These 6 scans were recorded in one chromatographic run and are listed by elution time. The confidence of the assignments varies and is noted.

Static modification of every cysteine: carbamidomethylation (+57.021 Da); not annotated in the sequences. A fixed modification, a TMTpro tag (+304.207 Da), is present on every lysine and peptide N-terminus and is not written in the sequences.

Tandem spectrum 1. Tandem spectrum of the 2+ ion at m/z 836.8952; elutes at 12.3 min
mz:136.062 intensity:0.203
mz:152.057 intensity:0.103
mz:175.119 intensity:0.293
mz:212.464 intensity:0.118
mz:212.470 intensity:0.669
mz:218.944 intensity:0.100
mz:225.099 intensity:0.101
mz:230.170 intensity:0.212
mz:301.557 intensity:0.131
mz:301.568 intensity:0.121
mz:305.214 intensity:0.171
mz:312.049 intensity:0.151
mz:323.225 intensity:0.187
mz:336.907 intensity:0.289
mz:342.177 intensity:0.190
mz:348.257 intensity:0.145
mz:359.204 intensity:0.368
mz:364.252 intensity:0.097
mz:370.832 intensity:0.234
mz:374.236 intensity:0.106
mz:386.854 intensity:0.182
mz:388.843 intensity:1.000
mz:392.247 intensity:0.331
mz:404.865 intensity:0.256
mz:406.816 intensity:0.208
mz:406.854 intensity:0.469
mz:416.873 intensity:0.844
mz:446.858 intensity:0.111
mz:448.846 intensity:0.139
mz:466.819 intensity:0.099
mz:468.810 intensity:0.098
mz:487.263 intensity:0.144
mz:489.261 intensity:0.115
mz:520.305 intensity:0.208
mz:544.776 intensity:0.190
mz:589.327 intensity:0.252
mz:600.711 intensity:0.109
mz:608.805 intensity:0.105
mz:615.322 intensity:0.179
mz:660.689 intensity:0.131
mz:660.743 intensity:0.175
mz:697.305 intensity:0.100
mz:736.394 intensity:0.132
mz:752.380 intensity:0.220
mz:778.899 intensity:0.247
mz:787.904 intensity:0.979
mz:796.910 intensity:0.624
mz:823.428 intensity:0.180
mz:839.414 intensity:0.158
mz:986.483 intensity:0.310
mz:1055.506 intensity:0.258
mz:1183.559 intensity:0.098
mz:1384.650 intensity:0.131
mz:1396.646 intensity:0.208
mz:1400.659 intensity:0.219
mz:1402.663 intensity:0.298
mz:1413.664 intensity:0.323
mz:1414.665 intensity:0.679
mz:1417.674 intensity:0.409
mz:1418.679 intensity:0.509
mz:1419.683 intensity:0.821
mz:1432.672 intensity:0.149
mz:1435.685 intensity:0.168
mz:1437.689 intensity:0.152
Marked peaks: 175.12 is y1 | 359.20 is y3 | 487.26 is y4 | 615.32 is y5 | 752.38 is y6 | 839.41 is y7 | 986.48 is y8 | 392.25 is b1 | 520.31 is b2 | 342.18 is y3-17 | 1055.51 is y9-98 | 1183.56 is y10-98 | 589.33 is b3-98 | 736.39 is b4-98 | 823.43 is b5-98 | 544.78 is b7-98^2 | 608.81 is b8-98^2 | 364.25 is a1 | 787.90 is precursor-98^2 | 305.21 is intact tag
Putative peptide: SQS[Phospho]FSHQQPSR
Conf.: 99%
Backbone bonds with an ion: 9 of 10 | Source protein: Trafficking protein particle complex subunit 14 (Trappc14, Q3UTZ3) | Protein positions: 515-525

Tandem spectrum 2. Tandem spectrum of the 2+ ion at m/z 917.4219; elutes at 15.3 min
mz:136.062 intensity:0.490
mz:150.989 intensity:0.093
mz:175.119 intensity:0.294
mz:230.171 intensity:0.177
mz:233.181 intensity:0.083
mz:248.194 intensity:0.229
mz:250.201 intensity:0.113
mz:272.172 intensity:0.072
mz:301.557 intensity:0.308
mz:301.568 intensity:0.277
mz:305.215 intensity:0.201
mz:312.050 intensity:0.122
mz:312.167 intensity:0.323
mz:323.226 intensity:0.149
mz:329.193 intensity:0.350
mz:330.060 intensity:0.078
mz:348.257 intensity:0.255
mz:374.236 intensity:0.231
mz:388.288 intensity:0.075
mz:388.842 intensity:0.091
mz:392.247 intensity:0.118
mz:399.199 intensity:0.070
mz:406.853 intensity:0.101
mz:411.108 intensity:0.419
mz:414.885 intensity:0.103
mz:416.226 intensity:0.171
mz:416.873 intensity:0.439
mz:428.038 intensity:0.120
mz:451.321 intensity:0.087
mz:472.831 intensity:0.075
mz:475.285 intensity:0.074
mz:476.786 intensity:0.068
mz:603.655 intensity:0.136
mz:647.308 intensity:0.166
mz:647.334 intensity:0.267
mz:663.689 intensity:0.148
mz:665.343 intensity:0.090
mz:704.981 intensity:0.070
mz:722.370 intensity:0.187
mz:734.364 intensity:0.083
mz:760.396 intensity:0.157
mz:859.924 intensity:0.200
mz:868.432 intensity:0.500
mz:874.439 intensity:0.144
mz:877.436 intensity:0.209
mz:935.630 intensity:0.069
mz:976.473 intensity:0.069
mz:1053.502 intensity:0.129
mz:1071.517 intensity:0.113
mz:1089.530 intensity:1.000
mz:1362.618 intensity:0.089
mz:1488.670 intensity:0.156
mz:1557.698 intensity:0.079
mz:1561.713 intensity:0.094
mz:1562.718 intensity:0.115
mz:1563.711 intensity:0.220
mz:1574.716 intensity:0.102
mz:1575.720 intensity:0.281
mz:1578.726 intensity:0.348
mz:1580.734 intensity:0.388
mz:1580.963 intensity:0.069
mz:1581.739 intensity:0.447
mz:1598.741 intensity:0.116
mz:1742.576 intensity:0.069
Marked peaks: 175.12 is y1 | 329.19 is y3 | 416.23 is y4 | 647.31 is y7 | 760.40 is y8 | 874.44 is y9 | 1089.53 is y11 | 1362.62 is y14 | 312.17 is y3-17 | 399.20 is y4-17 | 1071.52 is y11-18 | 475.29 is b2-98 | 647.33 is b4-98 | 734.36 is b5-98 | 976.47 is b7-98 | 868.43 is precursor-98^2 | 305.22 is intact tag
Putative peptide: S[Phospho]TGDSQNLGSSSPGR
Conf.: 60%
Not ruled out: ST[Phospho]GDSQNLGSSSPGR (35%)
Source protein: Growth arrest-specific protein 7 (Gas7, Q60780) | Protein positions: 97-111

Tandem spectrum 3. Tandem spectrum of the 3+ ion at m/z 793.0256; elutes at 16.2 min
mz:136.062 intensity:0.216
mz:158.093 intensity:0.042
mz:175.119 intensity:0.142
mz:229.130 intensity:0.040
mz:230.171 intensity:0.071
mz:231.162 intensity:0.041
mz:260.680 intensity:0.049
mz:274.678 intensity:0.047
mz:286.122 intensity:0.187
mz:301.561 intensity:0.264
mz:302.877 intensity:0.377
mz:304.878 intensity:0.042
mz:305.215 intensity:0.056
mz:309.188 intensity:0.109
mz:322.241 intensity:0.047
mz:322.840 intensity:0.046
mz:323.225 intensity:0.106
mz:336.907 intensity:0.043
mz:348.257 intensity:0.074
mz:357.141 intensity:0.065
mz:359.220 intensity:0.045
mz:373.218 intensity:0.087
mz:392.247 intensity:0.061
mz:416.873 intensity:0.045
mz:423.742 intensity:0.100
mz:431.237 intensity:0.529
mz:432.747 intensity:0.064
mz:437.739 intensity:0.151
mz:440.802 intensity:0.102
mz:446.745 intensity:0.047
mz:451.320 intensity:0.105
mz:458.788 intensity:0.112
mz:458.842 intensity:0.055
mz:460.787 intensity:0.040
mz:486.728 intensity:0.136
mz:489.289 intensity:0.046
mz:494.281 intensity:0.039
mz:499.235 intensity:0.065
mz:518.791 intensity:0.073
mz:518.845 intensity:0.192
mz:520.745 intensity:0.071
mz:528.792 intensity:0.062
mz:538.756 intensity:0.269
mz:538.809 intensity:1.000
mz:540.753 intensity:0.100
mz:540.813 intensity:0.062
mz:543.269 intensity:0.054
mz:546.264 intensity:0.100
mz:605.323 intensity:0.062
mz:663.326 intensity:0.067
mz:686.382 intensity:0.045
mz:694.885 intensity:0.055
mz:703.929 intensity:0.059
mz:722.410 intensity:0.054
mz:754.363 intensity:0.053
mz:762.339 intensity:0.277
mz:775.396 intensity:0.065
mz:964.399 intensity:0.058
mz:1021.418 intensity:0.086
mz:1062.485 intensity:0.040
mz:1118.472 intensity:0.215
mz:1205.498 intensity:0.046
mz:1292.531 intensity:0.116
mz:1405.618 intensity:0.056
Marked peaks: 175.12 is y1 | 431.24 is y5 | 546.26 is y6 | 762.34 is y8 | 964.40 is y10 | 1021.42 is y11 | 1118.47 is y12 | 1205.50 is y13 | 1292.53 is y14 | 1405.62 is y15 | 231.16 is b1^2 | 274.68 is b2^2 | 486.73 is b5^2 | 543.27 is b6^2 | 158.09 is y1-17 | 229.13 is y2-17 | 309.19 is b3-98^2 | 373.22 is b4-98^2 | 437.74 is b5-98^2 | 494.28 is b6-98^2 | 357.14 is internal-PGSD | 305.22 is intact tag
Putative peptide: RSS[Phospho]QELSSPGSDSEDAGGAR
Conf.: 75%
Not ruled out: RS[Phospho]SQELSSPGSDSEDAGGAR (25%)
Source protein: C-Jun-amino-terminal kinase-interacting protein 2 (Mapk8ip2, Q9ERE9) | Protein positions: 247-266

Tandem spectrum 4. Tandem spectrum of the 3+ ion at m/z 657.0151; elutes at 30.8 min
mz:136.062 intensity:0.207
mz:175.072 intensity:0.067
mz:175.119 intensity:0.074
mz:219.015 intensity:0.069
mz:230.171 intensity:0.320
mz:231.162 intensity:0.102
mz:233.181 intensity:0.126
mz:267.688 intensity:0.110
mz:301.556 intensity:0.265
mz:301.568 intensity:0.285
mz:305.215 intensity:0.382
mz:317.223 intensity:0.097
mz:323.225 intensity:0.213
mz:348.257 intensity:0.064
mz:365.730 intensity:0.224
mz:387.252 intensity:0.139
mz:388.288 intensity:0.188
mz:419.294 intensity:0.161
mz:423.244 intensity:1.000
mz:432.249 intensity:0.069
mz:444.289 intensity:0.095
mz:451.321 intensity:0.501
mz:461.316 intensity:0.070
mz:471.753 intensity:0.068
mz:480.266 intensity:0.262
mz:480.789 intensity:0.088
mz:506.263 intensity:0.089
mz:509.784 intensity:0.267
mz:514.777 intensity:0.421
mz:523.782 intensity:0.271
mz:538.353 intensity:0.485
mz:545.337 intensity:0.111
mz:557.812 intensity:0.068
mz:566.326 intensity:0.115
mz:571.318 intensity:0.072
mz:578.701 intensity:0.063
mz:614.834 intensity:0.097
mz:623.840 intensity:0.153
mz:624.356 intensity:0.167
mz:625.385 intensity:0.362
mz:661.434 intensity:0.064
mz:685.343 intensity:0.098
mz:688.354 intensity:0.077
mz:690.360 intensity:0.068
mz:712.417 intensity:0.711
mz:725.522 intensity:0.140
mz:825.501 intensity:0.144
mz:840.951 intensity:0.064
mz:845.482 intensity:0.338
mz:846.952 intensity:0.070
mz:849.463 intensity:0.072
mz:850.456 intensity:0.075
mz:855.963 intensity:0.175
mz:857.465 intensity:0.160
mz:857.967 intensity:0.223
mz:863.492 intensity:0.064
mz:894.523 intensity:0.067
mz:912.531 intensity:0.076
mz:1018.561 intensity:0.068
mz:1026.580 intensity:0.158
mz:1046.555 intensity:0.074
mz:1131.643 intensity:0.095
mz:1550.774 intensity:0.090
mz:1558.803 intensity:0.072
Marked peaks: 451.32 is y1 | 538.35 is y2 | 625.39 is y3 | 712.42 is y4 | 825.50 is y5 | 912.53 is y6 | 1026.58 is y7 | 461.32 is b1 | 231.16 is b1^2 | 661.43 is b3 | 894.52 is y6-18 | 545.34 is b2-17 | 365.73 is b4-98^2 | 845.48 is b5-98 | 423.24 is b5-98^2 | 480.27 is b6-98^2 | 1046.56 is b7-98 | 523.78 is b7-98^2 | 623.84 is b9-98^2 | 624.36 is precursor-98^3 | 175.07 is internal-SS | 305.22 is intact tag
Putative peptide: RTVS[Phospho]DNSLSSSK
Conf.: 99%
Backbone bonds with an ion: 9 of 11 | Source protein: Formin-binding protein 1 (Fnbp1, Q80TY0) | Protein positions: 293-304

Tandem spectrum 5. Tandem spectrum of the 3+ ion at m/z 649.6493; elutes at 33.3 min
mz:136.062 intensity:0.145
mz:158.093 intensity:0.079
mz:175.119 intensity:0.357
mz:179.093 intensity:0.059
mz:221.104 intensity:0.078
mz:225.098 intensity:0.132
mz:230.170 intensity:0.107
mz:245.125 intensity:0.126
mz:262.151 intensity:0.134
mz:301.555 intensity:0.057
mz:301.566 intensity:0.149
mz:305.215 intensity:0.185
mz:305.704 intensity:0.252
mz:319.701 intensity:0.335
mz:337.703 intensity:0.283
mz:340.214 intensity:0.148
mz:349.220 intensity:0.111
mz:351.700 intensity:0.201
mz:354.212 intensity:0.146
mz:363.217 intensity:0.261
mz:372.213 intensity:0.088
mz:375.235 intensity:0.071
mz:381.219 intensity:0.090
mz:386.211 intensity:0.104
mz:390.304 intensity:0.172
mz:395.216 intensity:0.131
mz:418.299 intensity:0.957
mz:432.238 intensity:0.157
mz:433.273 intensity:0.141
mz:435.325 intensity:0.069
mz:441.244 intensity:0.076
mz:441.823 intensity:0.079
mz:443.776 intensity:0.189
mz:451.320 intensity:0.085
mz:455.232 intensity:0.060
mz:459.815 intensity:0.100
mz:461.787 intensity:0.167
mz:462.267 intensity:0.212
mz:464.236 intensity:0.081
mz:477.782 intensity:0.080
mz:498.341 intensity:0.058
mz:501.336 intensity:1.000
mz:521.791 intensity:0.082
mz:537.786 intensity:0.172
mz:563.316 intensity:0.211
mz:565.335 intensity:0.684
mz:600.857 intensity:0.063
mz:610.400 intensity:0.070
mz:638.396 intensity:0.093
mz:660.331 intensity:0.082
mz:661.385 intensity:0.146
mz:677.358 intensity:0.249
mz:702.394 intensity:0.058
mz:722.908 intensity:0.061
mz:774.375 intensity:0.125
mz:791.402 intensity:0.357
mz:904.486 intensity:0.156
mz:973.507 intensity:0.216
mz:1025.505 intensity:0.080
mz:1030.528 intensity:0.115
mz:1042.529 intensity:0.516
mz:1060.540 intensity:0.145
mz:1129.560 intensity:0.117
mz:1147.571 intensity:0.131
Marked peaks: 175.12 is y1 | 262.15 is y2 | 375.24 is y3 | 462.27 is y4 | 563.32 is y5 | 677.36 is y6 | 791.40 is y7 | 904.49 is y8 | 418.30 is b1 | 565.34 is b2 | 702.39 is b3 | 351.70 is b3^2 | 395.22 is b4^2 | 158.09 is y1-17 | 245.13 is y2-17 | 660.33 is y6-17 | 774.38 is y7-17 | 973.51 is y9-98 | 1060.54 is y10-98 | 1147.57 is y11-98 | 501.34 is b2-64 | 638.40 is b3-64 | 386.21 is b4-18^2 | 390.30 is a1 | 225.10 is internal-HS | 305.22 is intact tag
Putative peptide: LM[Oxidation]HSSS[Phospho]LNNTSISR
Conf.: 85%
Not ruled out: LM[Oxidation]HSS[Phospho]SLNNTSISR (10%)
Backbone bonds with an ion: 12 of 13 | Source protein: Phosphodiesterase (Pde4b, B1AWC9) | Protein positions: 314-327

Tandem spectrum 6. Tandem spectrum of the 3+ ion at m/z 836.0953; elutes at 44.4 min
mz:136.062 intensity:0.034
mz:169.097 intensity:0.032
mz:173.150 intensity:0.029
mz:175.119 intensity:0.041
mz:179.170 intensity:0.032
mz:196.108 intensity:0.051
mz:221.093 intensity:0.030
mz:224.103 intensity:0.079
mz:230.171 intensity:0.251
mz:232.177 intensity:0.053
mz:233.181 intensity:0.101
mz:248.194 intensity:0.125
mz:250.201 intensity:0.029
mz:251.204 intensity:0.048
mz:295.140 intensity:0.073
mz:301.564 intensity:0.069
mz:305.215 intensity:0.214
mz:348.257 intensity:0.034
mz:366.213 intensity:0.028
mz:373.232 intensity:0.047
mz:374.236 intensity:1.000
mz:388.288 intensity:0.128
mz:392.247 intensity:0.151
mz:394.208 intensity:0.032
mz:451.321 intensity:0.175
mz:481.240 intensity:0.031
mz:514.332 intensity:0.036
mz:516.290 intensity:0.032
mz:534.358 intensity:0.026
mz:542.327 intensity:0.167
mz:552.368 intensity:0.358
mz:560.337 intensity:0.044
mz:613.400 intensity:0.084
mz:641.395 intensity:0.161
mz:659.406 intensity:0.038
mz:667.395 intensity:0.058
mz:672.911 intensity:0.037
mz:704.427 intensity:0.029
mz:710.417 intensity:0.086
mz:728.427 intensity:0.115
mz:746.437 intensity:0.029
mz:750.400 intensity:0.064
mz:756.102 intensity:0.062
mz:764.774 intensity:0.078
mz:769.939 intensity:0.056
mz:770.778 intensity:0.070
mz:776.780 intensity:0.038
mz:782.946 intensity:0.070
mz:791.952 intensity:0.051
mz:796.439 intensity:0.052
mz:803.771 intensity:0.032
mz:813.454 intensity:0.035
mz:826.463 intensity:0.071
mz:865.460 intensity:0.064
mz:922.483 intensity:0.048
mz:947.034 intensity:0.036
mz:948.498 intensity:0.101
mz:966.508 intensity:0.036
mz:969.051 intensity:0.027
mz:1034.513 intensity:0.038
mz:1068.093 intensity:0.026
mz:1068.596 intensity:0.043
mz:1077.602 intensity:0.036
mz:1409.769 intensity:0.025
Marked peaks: 451.32 is y1 | 552.37 is y2 | 667.40 is y3 | 796.44 is y4 | 392.25 is b1 | 560.34 is b3 | 659.41 is b4 | 534.36 is y2-18 | 865.46 is y5-98 | 966.51 is y6-98 | 791.95 is y9-98^2 | 542.33 is b3-18 | 641.40 is b4-18 | 728.43 is b5-98 | 672.91 is b8-98^2 | 305.22 is intact tag
Putative peptide: SPAVS[Phospho]PSKTS[Phospho]EDTK
Conf.: 70%
Not ruled out: S[Phospho]PAVSPSKTS[Phospho]EDTK (10%); SPAVS[Phospho]PSKT[Phospho]SEDTK (5%); SPAVSPS[Phospho]KTS[Phospho]EDTK (5%)
Source protein: Beta-adducin (Add2, Q9QYB8) | Protein positions: 614-627

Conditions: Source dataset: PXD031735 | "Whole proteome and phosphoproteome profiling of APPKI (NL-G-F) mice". The sample is from Mus musculus. The sample: material: brain. Protease: trypsin. Spectra were recorded on Q Exactive HF using HCD fragmentation.